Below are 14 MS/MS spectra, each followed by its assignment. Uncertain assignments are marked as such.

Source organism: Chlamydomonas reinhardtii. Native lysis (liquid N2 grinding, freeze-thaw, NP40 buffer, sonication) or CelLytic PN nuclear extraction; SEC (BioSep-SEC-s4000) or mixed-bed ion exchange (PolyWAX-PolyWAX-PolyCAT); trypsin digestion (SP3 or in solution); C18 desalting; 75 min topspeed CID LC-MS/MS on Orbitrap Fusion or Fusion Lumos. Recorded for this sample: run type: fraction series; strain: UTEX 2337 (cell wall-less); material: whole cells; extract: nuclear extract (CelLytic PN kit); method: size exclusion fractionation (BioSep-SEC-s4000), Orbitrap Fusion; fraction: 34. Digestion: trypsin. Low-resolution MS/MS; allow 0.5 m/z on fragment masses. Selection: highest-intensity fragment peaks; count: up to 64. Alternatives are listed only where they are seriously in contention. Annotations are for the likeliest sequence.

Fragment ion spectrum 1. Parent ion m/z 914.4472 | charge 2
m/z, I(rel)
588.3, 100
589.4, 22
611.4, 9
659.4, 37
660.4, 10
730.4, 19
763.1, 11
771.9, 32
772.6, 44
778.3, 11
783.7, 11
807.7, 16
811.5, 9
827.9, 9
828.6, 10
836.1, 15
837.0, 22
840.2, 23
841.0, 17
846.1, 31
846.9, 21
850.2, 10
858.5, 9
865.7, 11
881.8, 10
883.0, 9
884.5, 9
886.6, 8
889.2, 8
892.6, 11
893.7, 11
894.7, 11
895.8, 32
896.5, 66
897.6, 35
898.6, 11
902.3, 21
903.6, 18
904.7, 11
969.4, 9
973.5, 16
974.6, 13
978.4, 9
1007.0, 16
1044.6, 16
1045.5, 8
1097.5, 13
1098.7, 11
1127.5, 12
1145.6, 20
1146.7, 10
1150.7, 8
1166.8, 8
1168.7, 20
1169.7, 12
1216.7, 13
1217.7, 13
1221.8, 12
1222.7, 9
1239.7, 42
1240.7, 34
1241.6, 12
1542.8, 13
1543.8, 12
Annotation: y6 588.3 | y7 +A 659.4 | y8 +A 730.4 | y9 +Q 858.5 | y10 +D 973.5 | y11 +A 1044.6 | y12 +T 1145.6 | y13 +A 1216.7 | y17 1542.8 | y17++ 771.9 | y18++ +A 807.7 | b8 611.4 | b12 969.4 | b13 +Q 1097.5 | b14 +A 1168.7 | b15 +A 1239.7 | b14-H2O 1150.7 | y6 13C 589.4 | y7 13C 660.4 | y11 13C 1045.5 | y12 13C 1146.7 | b14 13C 1169.7 | b15 13C 1240.7 | y17 13C 1543.8
Ranked matches: {"AAAAPASAATADQAAPTASGR at M+1": 0.99}
Calculated monoisotopic mass: 1825.8919 Da
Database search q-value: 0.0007
Taxon: Chlamydomonas reinhardtii

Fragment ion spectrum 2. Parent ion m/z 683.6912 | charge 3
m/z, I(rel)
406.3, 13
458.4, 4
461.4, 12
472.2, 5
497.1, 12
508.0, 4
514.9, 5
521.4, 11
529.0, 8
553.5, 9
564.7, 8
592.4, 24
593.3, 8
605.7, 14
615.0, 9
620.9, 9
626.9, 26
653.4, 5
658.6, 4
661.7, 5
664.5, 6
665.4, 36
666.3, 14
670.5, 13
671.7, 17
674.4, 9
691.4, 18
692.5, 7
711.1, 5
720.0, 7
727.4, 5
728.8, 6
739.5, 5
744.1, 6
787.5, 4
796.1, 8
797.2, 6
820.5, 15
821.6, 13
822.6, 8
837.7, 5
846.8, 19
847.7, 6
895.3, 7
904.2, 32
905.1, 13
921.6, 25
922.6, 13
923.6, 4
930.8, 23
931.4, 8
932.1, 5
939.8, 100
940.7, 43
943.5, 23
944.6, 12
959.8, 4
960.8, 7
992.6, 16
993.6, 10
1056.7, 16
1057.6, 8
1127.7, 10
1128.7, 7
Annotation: y3 +MKK 406.3 | y4 +D 521.4 | y5 +A 592.4 | y6 +V 691.4 | y7 +E 820.5 | y8 +T 921.6 | y8++ 461.4 | y9 +A 992.6 | y9++ 497.1 | y10++ +I 553.5 | y13++ +RSE 739.5 | y14++ +I 796.1 | y15++ +T 846.8 | y16++ +D 904.2 | y17++ +A 939.8 | y17+++ 626.9 | b5 458.4 | b7 +IR 727.4 | b9 +SE 943.5 | b10 +I 1056.7 | b10++ 529.0 | b11 +A 1127.7 | b12++ +T 615.0 | y6-NH3 674.4 | b13-H2O++ 670.5 | b11++ or y15+++ 564.7 | y5 13C 593.3 | y6 13C 692.5 | y8 13C 922.6 | b9 13C 944.6 | y9 13C 993.6 | b10 13C 1057.6 | b11 13C 1128.7
Ranked matches: {"GIADTIRSEIATEVADMKK at M+1": 0.99}
Calculated monoisotopic mass: 2047.0620 Da
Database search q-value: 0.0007
Taxon: Chlamydomonas reinhardtii

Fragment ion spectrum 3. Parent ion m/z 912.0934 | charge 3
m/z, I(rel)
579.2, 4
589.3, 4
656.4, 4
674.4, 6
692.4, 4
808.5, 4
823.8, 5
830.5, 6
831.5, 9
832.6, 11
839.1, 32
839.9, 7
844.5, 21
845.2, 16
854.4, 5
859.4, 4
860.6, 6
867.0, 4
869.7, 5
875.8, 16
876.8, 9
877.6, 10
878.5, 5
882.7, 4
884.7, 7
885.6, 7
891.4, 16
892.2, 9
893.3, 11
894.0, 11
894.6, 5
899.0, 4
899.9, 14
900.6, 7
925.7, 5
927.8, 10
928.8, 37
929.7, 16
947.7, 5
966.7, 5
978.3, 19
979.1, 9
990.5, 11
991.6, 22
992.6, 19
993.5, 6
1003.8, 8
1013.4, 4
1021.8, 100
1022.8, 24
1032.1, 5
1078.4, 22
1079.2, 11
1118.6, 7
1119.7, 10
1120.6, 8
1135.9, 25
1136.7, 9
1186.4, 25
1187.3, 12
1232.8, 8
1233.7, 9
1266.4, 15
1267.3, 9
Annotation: y8 854.4 | y17++ 927.8 | y18++ +T 978.3 | y19++ +S 1021.8 | y20++ +I 1078.4 | y22++ +TD 1186.4 | y23++ +C(+57.02) 1266.4 | y23+++ 844.5 | b5 579.2 | b6-H2O 674.4 | y21++ or b21-H2O++ 1135.9
Ranked matches: {"TTC(+57.02)TDISTTC(+57.02)LEQLLAAAHAEGVDR at M+1": 0.85}
Calculated monoisotopic mass: 2732.2745 Da
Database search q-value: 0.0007
Taxon: Chlamydomonas reinhardtii

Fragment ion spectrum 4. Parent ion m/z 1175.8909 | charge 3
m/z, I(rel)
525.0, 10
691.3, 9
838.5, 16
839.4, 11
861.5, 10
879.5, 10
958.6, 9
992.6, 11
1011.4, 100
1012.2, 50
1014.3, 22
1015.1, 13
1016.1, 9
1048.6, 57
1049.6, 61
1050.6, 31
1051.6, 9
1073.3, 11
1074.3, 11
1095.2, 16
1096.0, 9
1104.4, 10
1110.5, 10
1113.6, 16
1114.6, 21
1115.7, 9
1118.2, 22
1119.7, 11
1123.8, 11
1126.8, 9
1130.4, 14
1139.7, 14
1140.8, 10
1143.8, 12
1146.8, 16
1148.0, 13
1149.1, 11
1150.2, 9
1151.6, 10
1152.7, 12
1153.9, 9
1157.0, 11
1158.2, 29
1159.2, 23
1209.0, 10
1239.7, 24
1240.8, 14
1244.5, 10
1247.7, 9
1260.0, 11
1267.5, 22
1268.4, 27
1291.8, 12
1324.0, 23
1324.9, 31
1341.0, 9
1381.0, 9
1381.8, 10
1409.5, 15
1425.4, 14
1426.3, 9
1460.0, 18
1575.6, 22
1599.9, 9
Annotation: y6 691.3 | y7 +F 838.5 | y9 +PI 1048.6 | y9++ 525.0 | y17++ 958.6 | y20++ +LDN(+0.98) 1130.4 | y26++ 1460.0 | b9 879.5 | b10 +L 992.6 | b11 +F 1139.7 | b9-H2O 861.5 | b23++ or a12 1239.7 | b12 or y22++ 1267.5 | y24++ or b13 1381.0 | y25++ or b26-H2O++ 1409.5 | y7 13C 839.4 | b11 13C 1140.8
Ranked matches: {"GGC(+57.02)FSVTGILFQLDN(+0.98)GPDNELLEPIFANM(+15.99)PSR": 0.55, "GGC(+57.02)FSVTGILFQ(+0.98)LDNGPDNELLEPIFANM(+15.99)PSR": 0.15, "GGC(+57.02)FSVTGILFQLDNGPDN(+0.98)ELLEPIFANM(+15.99)PSR": 0.05}
The doubt is over which residue is modified.

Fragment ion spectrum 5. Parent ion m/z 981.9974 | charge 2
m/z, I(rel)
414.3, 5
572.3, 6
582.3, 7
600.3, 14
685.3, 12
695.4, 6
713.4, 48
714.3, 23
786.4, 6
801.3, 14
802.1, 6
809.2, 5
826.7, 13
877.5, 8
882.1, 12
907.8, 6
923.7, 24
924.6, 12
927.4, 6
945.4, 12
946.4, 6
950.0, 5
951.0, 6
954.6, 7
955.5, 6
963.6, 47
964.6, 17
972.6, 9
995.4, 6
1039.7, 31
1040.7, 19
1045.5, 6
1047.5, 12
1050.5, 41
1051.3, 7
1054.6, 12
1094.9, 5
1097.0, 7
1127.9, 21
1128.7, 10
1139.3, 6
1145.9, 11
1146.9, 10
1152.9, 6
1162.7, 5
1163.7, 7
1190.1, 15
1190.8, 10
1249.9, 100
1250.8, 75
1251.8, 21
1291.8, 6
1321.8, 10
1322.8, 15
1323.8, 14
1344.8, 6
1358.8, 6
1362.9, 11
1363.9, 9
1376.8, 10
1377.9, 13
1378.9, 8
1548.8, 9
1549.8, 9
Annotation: y4 414.3 | y8 786.4 | y11 +PGV 1039.7 | y12 +L 1152.9 | y13 +P 1249.9 | y14 +L 1362.9 | y16++ +TH 801.3 | b5 600.3 | b6 +L 713.4 | b13 1376.8 | b15 +GD 1548.8 | y14-H2O 1344.8 | b5-H2O 582.3 | b6-H2O 695.4 | b13-H2O 1358.8 | a5 572.3 | a6 685.3 | precursor-H2O++ 972.6 | b6 13C 714.3 | y11 13C 1040.7 | y13 13C 1250.8 | y14 13C 1363.9 | b15 13C 1549.8
Ranked matches: {"DMDTHLPLPGVSIGDIGPK at M+1": 0.90}
Calculated monoisotopic mass: 1960.9928 Da
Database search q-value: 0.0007
Taxon: Chlamydomonas reinhardtii

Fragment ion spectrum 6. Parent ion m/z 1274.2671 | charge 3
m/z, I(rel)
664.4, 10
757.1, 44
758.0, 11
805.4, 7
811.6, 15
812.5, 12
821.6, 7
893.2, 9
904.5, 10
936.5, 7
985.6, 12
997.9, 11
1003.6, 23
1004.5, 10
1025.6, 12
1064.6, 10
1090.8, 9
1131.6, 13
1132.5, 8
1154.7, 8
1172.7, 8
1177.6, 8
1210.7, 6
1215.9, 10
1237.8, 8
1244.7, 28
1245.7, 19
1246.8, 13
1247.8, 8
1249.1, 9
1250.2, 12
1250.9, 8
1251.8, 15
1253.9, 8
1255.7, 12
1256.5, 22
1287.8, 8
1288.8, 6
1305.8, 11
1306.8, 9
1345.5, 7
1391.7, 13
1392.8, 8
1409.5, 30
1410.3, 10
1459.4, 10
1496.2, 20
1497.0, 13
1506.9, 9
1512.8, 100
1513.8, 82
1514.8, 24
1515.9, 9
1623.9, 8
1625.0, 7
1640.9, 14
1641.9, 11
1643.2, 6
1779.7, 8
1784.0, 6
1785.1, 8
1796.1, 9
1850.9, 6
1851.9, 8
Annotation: y6 664.4 | y7 +F 811.6 | y9 +DV 1025.6 | y10 +F 1172.7 | y11 +D 1287.8 | y13 +PQ 1512.8 | y13++ 757.1 | y14 +Q 1640.9 | y23++ 1345.5 | y24++ +Q 1409.5 | b8 805.4 | b9 +V 904.5 | b10 +V 1003.6 | b11 +Q 1131.6 | b12 +I 1244.7 | b13 +F 1391.7 | b14 +D 1506.9 | b17 +SWA 1850.9 | b20++ +SEL 1090.8 | y14-NH3 1623.9 | y17++ or b10-H2O 985.6 | b10 13C 1004.5 | b11 13C 1132.5 | b12 13C 1245.7 | b13 13C 1392.8 | y13 13C 1513.8 | y14-NH3 13C 1625.0 | y14 13C 1641.9 | b17 13C 1851.9
Ranked matches: {"YQADAGAQVVQIFDSWASELQPQDFDVFSGPYIK at M+1": 0.55, "YQADAGAQVVQIFDSWASELQPQ(+0.98)DFDVFSGPYIK": 0.25, "YQADAGAQVVQIFDSWASELQ(+0.98)PQDFDVFSGPYIK": 0.10}
Taxon: Chlamydomonas reinhardtii

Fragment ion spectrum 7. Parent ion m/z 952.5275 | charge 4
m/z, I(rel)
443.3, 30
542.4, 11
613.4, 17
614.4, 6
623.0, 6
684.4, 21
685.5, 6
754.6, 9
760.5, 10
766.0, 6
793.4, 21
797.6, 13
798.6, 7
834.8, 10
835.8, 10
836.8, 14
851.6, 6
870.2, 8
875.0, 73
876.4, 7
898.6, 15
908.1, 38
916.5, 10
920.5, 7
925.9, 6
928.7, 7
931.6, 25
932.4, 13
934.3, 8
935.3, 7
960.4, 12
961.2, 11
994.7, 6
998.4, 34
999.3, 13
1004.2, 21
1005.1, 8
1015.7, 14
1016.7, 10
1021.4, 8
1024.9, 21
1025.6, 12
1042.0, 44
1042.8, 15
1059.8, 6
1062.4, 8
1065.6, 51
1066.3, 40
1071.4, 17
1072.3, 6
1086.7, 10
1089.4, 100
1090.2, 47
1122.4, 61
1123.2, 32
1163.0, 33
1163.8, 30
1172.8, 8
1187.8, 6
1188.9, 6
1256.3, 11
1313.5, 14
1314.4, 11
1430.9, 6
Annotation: y4 443.3 | y5 +V 542.4 | y6 +A 613.4 | y7 +A 684.4 | y8 +L 797.6 | y9 +M 928.7 | y10 +S 1015.7 | y11 +A 1086.7 | b11++ 623.0 | b16++ 870.2 | b17++ +T 920.5 | b20++ +SLT 1071.4 | b21+++ +H 760.5 | b22+++ +V 793.4 | b27+++ 960.4 | b28+++ +M 1004.2 | b29+++ +L 1042.0 | b30+++ +A 1065.6 | b31+++ +A 1089.4 | b32+++ +V 1122.4 | y20-H2O++ 1025.6 | b9-NH3 1059.8 | b20-H2O++ 1062.4 | b27-H2O++ 1430.9 | b26+++ or y18-H2O++ 931.6 | y6 13C 614.4 | y7 13C 685.5 | y8 13C 798.6 | y10 13C 1016.7
Ranked matches: {"IIRDRPVLLPAPGVQLTSLTHVEDVASMLAAVPGNR at M+1": 0.90}
Calculated monoisotopic mass: 3805.1036 Da
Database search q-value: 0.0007

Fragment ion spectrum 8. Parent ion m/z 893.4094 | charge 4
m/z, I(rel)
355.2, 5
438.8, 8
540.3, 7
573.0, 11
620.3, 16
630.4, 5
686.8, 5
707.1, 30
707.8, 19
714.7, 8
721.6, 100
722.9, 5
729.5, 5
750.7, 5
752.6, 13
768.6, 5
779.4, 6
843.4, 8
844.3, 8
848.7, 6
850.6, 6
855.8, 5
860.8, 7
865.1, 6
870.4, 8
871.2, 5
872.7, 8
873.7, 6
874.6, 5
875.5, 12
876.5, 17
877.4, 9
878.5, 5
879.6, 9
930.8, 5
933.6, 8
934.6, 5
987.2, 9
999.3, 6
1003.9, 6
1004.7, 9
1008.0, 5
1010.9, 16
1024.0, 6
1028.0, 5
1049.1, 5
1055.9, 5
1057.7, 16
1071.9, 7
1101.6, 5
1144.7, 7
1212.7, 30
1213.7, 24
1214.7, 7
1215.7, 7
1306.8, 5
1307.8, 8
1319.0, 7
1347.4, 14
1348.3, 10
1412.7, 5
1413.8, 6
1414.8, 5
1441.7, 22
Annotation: y6 540.3 | y9 +PAA 779.4 | y10 +P 876.5 | y10++ 438.8 | y11 +G 933.6 | y30++ 1307.8 | y32++ +MH 1441.7 | b17++ 850.6 | b30++ 1347.4 | b33+++ +PPA 987.2 | b34+++ +A 1010.9 | y10 13C 877.4 | y11 13C 934.6
Ranked matches: {"GPGGAPIHMHGNYGPQQGGYGGGPGGGGYGPPAAGGPPGR at M+2": 0.85}
Calculated monoisotopic mass: 3567.6239 Da
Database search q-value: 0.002
Taxon: Chlamydomonas reinhardtii

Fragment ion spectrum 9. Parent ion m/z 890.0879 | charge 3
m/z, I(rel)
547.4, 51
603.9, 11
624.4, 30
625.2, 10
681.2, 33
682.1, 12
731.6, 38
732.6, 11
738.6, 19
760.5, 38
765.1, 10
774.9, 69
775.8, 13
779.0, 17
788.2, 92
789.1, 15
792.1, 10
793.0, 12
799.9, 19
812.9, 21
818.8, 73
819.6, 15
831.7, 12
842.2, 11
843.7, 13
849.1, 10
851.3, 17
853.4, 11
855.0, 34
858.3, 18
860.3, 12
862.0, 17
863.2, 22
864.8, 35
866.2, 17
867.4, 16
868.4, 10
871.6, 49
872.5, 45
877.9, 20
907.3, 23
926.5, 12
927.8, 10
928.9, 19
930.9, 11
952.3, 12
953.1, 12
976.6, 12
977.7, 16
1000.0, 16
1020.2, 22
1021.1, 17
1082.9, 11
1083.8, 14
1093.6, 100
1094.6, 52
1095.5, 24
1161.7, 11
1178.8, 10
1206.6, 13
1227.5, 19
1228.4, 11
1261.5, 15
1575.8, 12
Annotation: y9 1093.6 | y9++ 547.4 | y10 +L 1206.6 | y10++ 603.9 | y20++ 1178.8 | y21++ +P 1227.5 | y21+++ 818.8 | b9 976.6 | b13++ 731.6 | b14++ +L 788.2 | b17++ +PAC(+57.02) 952.3 | b19++ +MM 1082.9 | b22++ +ENI 1261.5 | y7-H2O 907.3 | b14-H2O++ 779.0 | b16-H2O++ 863.2 | y9 13C 1094.6
Ranked matches: {"DVPPPVHSFEDLQLPAC(+57.02)MMENIK at M+1": 0.85, "DVPPPVHSFEDLQ(+0.98)LPAC(+57.02)MMENIK": 0.05}
A deamidated peptide is hard to tell from a heavier isotope of the unmodified one.
Calculated monoisotopic mass: 2666.2543 Da
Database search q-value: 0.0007
Taxon: Chlamydomonas reinhardtii

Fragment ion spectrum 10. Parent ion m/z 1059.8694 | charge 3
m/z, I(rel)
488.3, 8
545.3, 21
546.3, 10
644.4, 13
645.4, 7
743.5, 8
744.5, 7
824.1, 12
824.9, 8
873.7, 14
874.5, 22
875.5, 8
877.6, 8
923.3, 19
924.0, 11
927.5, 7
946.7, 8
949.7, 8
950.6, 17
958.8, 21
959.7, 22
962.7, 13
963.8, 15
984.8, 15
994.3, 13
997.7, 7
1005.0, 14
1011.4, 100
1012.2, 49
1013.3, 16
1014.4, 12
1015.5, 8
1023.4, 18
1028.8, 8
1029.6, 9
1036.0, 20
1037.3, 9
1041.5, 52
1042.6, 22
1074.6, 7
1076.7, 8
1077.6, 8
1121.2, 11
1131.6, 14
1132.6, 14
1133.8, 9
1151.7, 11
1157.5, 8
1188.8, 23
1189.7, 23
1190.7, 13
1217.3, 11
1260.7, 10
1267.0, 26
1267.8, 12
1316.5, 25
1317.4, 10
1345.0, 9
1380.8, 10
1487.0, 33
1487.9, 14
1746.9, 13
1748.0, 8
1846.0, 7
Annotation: y5 488.3 | y6 +G 545.3 | y7 +V 644.4 | y8 +V 743.5 | y9 +M 874.5 | y11 +EA 1074.6 | y12 +G 1131.6 | y13 +G 1188.8 | y25++ 1121.2 | b12 1077.6 | b19 1746.9 | b20 +V 1846.0 | b23++ +AAG 1023.4 | b26++ +GEA 1151.7 | b27++ +M 1217.3 | b28++ +V 1267.0 | b29++ +V 1316.5 | b30++ +G 1345.0 | b33++ +ANV 1487.0 | y10-H2O 927.5 | y24-H2O++ 1076.7 | y23-H2O++ or y23-NH3++ 1041.5 | y6 13C 546.3 | y7 13C 645.4 | y9 13C 875.5 | b19 13C 1748.0
Ranked matches: {"VAIN(+0.98)YASSAGAAEEVAAAVVAAGGEAMVVGANVGK at M+2": 0.85}
Calculated monoisotopic mass: 3174.5867 Da
Taxon: Chlamydomonas reinhardtii

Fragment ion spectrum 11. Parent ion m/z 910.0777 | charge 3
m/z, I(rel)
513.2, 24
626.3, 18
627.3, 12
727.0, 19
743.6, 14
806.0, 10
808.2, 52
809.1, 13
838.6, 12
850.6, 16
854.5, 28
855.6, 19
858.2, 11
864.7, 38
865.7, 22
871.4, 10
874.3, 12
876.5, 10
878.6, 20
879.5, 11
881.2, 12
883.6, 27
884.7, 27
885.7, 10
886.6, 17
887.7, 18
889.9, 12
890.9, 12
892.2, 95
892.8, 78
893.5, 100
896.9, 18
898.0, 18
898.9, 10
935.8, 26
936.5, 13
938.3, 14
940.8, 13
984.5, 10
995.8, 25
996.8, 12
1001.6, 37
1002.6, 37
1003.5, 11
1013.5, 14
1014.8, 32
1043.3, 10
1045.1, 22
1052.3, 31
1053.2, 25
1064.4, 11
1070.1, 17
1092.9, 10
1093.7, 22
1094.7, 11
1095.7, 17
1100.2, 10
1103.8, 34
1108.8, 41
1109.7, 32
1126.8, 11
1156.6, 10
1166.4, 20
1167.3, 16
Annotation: y5 513.2 | y6 +L 626.3 | y8 +DL 854.5 | y9 +F 1001.6 | b7 878.6 | b12++ 743.6 | b13++ +E 808.2 | b14++ +I 864.7 | b15++ +F 938.3 | b16++ +D 995.8 | b17++ +L 1052.3 | b18++ +L 1108.8 | b19++ +D 1166.4 | y9-NH3 984.5 | y8 13C 855.6 | b7 13C 879.5
Ranked matches: {"MYIQDKVEEYADEIFDLLDNGAH": 0.75}

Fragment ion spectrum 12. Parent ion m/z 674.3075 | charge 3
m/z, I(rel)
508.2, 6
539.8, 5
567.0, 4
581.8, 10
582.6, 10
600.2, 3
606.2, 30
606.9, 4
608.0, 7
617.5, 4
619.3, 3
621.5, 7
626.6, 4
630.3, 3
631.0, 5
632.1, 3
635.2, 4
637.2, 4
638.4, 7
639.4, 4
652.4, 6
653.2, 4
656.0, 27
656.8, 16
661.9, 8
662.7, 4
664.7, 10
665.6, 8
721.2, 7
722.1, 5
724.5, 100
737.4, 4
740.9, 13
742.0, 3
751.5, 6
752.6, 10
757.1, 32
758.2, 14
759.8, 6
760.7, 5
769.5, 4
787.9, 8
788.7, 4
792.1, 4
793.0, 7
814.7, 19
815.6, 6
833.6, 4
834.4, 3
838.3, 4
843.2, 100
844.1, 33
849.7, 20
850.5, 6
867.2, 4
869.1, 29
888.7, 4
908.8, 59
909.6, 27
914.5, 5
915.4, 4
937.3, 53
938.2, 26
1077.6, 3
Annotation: y4 638.4 | y5 +L 751.5 | y7 +YY 1077.6 | y9++ +LH 664.7 | y11++ +GQ 757.1 | y12++ +D 814.7 | y13++ +G 843.2 | y14++ +M 908.8 | y14+++ 606.2 | y15++ +G 937.3 | b5 508.2 | y4 13C 639.4
Ranked matches: {"FGMGDGQLHYYLYNWR at M+1": 0.98}
Calculated monoisotopic mass: 2018.9098 Da
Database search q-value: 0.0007
Taxon: Chlamydomonas reinhardtii

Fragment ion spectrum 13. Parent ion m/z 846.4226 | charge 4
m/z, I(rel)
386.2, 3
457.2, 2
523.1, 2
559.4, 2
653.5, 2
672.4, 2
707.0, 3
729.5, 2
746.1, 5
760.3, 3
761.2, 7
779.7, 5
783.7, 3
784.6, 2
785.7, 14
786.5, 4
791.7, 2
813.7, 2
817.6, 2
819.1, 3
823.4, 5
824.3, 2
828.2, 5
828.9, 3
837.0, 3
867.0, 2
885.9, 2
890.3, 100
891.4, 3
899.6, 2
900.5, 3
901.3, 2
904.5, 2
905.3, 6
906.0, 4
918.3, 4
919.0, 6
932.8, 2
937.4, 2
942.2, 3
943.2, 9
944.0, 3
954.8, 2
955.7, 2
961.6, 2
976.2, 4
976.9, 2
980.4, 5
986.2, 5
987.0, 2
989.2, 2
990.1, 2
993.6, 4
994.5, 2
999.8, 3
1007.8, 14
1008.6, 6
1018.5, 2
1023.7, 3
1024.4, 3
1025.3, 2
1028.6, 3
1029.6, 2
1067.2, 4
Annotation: y4 386.2 | y23+++ 785.7 | y27+++ 943.2 | b9 1028.6 | b9 13C 1029.6
Ranked matches: {"ALELELDMLPQGQQARPHESPQALGNTAGPGR at M+1": 0.45}

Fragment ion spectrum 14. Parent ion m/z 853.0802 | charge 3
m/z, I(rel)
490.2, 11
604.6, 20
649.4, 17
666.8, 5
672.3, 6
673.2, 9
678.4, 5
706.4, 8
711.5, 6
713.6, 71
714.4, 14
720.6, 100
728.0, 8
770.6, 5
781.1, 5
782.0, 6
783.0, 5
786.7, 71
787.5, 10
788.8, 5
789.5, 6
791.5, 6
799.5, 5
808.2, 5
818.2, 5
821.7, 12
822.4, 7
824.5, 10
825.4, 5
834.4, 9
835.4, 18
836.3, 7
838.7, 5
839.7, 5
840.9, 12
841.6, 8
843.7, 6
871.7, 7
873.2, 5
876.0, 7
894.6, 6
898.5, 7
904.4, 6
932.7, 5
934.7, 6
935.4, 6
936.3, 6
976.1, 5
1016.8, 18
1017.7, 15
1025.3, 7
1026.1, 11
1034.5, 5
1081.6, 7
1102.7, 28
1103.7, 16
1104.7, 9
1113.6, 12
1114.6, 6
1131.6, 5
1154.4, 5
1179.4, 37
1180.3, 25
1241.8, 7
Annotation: y3 +WER 490.2 | y6 +SPD 789.5 | y7 +D 904.4 | y11++ 649.4 | y12++ +K 713.6 | y14++ +TD 821.7 | y17++ +YQV 1016.8 | y20++ +PVE 1179.4 | y20+++ 786.7 | b10 1131.6 | b7-NH3 799.5 | b10-H2O 1113.6
Ranked matches: {"QAPVEYQVTDKPPAKDSPDWER at M+1": 0.95}
Calculated monoisotopic mass: 2555.2292 Da
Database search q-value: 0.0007
Taxon: Chlamydomonas reinhardtii